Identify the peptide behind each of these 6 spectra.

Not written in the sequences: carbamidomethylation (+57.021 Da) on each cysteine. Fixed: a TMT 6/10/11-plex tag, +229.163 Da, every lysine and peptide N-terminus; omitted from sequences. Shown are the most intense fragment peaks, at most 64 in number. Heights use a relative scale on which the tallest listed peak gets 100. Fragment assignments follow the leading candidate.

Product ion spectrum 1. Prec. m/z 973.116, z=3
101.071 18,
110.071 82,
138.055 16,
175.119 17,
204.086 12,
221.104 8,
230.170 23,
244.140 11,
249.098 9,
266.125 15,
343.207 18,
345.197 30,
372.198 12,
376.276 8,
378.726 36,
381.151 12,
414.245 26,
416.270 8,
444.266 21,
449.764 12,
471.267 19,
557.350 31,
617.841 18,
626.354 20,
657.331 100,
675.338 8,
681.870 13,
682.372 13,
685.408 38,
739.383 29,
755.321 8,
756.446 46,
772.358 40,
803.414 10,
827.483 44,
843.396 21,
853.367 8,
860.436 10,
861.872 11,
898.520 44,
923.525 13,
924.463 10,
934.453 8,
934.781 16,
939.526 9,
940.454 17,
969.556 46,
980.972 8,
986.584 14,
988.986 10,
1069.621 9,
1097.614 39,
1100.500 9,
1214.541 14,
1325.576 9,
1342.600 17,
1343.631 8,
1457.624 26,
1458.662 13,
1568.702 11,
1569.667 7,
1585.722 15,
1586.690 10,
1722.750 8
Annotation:
ion	m/z
y1+ +R	175.12
b1+ +D	345.20
b2+ +V	444.27
b3+ +L	557.35
b4+ +Q	685.41
b5+ +A	756.45
b6+ +A	827.48
b7+ +A	898.52
b8+ +A	969.56
b9+ +Q	1097.61
b10++ +H	617.84
b11++ +Q	681.87
b12++ +D	739.38
b13++ +Q	803.41
b14++ +N	860.44
b15++ +Q	924.46
b16++ +E	988.99
y2-H3PO4+	244.14
y3-H3PO4+	372.20
y4-H3PO4+	471.27
y6-H3PO4+	657.33
y7-H3PO4+	772.36
y8-H3PO4+	843.40
y10-H3PO4+	1100.50
y11-H3PO4+	1214.54
y12-H3PO4+	1342.60
y13-H3PO4+	1457.62
y15-H3PO4+	1722.75
y15-H3PO4++	861.87
a2+	416.27
a9+	1069.62
precursor-H3PO4+++	940.45
int. QH	266.13
int. HQD	381.15
imm(Q)	101.07
imm(H)	110.07
intact tag	230.17
b11++ iso1	682.37
Assignment: DVLQAAAAQHQDQNQEAN(deam)GEVQS(ph)R 0.90
Molecular formula: C112[13C]4H187N37[15N]O48P | Backbone bonds with an ion: 17 of 23 | Order not shown by the fragments: A17-S23

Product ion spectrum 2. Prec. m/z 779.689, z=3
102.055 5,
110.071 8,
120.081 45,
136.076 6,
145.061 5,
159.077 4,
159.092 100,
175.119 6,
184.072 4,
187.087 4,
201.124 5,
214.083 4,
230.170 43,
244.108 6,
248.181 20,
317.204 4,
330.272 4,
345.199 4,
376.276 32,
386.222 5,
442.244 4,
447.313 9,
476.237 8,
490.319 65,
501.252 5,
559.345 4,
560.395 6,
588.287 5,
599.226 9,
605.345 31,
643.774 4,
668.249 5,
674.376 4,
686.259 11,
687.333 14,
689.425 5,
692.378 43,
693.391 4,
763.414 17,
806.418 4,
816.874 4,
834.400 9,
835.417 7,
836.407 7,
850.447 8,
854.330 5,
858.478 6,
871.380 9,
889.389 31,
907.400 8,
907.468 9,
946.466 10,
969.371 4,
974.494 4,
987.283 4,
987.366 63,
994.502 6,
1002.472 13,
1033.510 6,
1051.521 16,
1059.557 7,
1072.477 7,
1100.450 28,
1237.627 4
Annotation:
ion	m/z
y1+ +K	376.28
y2+ +N	490.32
y3+ +N(deam)	605.35
y4+ +S	692.38
y5+ +A	763.41
y6+ +S	850.45
y7+ +G	907.47
y8+ +S	994.50
y9+ +G	1051.52
b1+ +S	317.20
b3+ +S(ph)D	599.23
b4+ +S	686.26
b6+ +WD	987.37
b7+ +I	1100.45
y9-H2O+	1033.51
b2-H3PO4+	386.22
b3-H3PO4+	501.25
b4-H3PO4+	588.29
b4-H2O+	668.25
b5-H2O+	854.33
b6-H3PO4+	889.39
b7-H3PO4+	1002.47
int. GS	145.06
int. SA	159.08
int. WG	244.11
imm(W)	159.09
intact tag	230.17
Assignment: SS(ph)DSWDIWGSGSASN(deam)NK 0.90
Molecular formula: C91[13C]8H148N23[15N]2O38P | Backbone bonds with an ion: 14 of 16 | Order not shown by the fragments: S2-D3, W5-D6

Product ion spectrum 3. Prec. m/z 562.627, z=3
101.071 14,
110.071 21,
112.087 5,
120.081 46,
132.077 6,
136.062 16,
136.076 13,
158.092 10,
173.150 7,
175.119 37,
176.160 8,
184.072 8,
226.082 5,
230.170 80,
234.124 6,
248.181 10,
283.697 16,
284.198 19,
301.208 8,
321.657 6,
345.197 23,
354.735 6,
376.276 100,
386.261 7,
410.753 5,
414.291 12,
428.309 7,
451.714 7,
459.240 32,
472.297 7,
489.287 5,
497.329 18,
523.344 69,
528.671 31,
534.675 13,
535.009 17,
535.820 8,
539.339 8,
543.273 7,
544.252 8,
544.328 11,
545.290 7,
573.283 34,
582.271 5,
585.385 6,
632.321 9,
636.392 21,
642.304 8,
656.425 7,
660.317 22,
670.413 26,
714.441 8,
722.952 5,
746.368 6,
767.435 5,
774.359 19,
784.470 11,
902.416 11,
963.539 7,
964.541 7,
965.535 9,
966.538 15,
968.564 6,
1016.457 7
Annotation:
ion	m/z
y1+ +K	376.28
y2+ +F	523.34
y3+ +F	670.41
b1+ +N(deam)	345.20
b2+ +N	459.24
b3+ +N	573.28
b4+ +S	660.32
b5+ +N	774.36
b6+ +Q	902.42
b7+ +N	1016.46
y4-NH3+	767.44
b4-H2O+	642.30
a3+	545.29
a4+	632.32
a5+	746.37
imm(Q)	101.07
imm(F)	120.08
intact tag	230.17
Assignment: N(deam)NNSNQNFFK 0.98
Molecular formula: C68[13C]8H114N18[15N]2O23 | Backbone bonds with an ion: 9 of 9 | Order not shown by the fragments: none

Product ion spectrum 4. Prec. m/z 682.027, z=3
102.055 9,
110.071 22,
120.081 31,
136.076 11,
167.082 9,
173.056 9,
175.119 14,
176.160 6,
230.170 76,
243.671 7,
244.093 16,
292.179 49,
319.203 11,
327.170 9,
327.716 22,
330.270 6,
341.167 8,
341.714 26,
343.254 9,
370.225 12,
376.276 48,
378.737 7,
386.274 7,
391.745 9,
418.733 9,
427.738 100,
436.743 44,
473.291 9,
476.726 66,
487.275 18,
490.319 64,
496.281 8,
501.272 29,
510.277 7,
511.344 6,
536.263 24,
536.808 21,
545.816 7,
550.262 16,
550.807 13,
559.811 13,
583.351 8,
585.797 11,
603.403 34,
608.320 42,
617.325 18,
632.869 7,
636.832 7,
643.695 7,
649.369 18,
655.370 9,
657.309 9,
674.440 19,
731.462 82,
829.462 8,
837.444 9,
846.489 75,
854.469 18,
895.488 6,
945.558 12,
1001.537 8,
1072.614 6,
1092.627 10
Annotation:
ion	m/z
y1+ +K	376.28
y2+ +N	490.32
y3+ +L	603.40
y4+ +A	674.44
y5+ +G	731.46
y6+ +N(deam)	846.49
y7+ +V	945.56
y8+ +F	1092.63
b1+ +R	386.27
b3++ +QS(ph)	341.17
b6++ +VGD	476.73
b7++ +F	550.26
b9++ +VN(deam)	657.31
y6-NH3+	829.46
b3-H3PO4+	583.35
b3-H3PO4++	292.18
b4-H3PO4++	341.71
b5-H3PO4++	370.23
b6-H3PO4+	854.47
b6-H3PO4++	427.74
b7-H3PO4+	1001.54
b7-H3PO4++	501.27
b8-H3PO4++	550.81
b9-H3PO4++	608.32
b10-H3PO4++	636.83
precursor-H3PO4+++	649.37
int. GD	173.06
int. N(deam)GA	244.09
imm(F)	120.08
intact tag	230.17
Assignment: RQS(ph)VGDFVN(deam)GALNK 0.90
Molecular formula: C80[13C]8H145N22[15N]2O29P | Backbone bonds with an ion: 10 of 13 | Order not shown by the fragments: Q2-S3, V4-D6

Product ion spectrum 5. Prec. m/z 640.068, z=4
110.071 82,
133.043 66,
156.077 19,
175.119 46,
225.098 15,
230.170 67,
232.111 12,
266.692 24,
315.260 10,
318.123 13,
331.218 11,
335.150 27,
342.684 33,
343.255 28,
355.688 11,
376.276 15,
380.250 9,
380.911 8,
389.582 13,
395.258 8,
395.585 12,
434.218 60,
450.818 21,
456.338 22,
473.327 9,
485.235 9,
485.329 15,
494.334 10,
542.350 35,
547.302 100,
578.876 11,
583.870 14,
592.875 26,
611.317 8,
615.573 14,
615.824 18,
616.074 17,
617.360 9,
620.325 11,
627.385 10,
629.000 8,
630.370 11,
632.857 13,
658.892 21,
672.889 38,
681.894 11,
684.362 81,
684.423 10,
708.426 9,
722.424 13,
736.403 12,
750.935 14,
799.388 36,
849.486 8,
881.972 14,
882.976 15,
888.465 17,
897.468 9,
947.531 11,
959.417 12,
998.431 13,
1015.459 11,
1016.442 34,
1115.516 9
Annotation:
ion	m/z
y1+ +R	175.12
y2+ +C	335.15
y3+ +V	434.22
y4+ +L	547.30
y5+ +H	684.36
y5++	342.68
y6+ +N(deam)	799.39
y7+ +C	959.42
y8+ +G	1016.44
y9+ +V	1115.52
b1+ +L	343.26
b2+ +I	456.34
b4++ +SK	450.82
b5++ +S	494.33
y2-NH3+	318.12
b5-H2O++	485.33
b6-H2O++	542.35
b7-H3PO4++	592.88
b7-H2O++	632.86
b8-H3PO4++	672.89
b9-H3PO4++	722.42
b10-H3PO4++	750.94
b12-H3PO4++	888.47
a1+	315.26
precursor-H3PO4++++	615.57
imm(H)	110.07
imm(C(cam))	133.04
intact tag	230.17
precursor-H3PO4++++ iso1	615.82
precursor-H3PO4++++ iso2	616.07
Assignment: LISKSNT(ph)CVGCN(deam)HLVCR 0.90
Molecular formula: C97[13C]8H180N29[15N]2O34PS3 | Backbone bonds with an ion: 13 of 16 | Order not shown by the fragments: S3-K4, N6-C8

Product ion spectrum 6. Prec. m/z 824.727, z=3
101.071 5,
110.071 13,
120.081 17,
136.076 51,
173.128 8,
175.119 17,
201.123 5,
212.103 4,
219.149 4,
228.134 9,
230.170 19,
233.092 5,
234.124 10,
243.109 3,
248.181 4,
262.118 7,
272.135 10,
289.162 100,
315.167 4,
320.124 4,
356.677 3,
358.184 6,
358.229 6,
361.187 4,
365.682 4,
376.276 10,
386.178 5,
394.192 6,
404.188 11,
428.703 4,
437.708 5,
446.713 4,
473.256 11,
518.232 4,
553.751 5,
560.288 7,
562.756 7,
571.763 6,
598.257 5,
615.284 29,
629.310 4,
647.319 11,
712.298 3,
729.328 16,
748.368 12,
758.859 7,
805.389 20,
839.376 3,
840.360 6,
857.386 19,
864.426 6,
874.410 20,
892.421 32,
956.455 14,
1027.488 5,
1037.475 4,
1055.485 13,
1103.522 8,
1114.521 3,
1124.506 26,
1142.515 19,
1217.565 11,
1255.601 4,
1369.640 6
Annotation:
ion	m/z
y1+ +R	175.12
y2+ +N	289.16
y3+ +N(deam)	404.19
y4+ +N	518.23
y5+ +P	615.28
y6+ +N	729.33
y7+ +Q	857.39
y8+ +V	956.46
y9+ +F	1103.52
y10+ +N	1217.57
b1+ +Q	358.23
b2+ +D	473.26
b3+ +S	560.29
b4+ +S	647.32
b5+ +T	748.37
b6+ +G	805.39
b7+ +S	892.42
b8+ +Y	1055.49
b9+ +S	1142.52
b10+ +I	1255.60
b11+ +N	1369.64
y2-NH3+	272.14
y3-H2O+	386.18
y5-NH3+	598.26
y6-NH3+	712.30
y7-NH3+	840.36
b4-H2O+	629.31
b7-H2O+	874.41
b8-H2O+	1037.48
b9-H2O+	1124.51
a7+	864.43
a8+	1027.49
a9+	1114.52
int. SI-CO	173.13
int. SI	201.12
int. NP	212.10
int. IN	228.13
int. NF-CO	234.12
int. QN	243.11
int. NF	262.12
int. SIN	315.17
int. NFV	361.19
imm(Q)	101.07
imm(F)	120.08
imm(Y)	136.08
intact tag	230.17
Assignment: QDSSTGSYSINFVQNPNN(deam)NR 0.99
Molecular formula: C100[13C]4H159N30[15N]O39 | Backbone bonds with an ion: 19 of 19 | Order not shown by the fragments: none

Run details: The sample was sourced from Rattus norvegicus. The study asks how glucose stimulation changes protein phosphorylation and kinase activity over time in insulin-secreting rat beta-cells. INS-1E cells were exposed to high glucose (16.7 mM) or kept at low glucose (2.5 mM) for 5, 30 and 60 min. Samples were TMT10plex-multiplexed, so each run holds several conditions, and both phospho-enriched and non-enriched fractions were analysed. Proteins were digested with trypsin. Which instrument? LTQ Orbitrap Elite.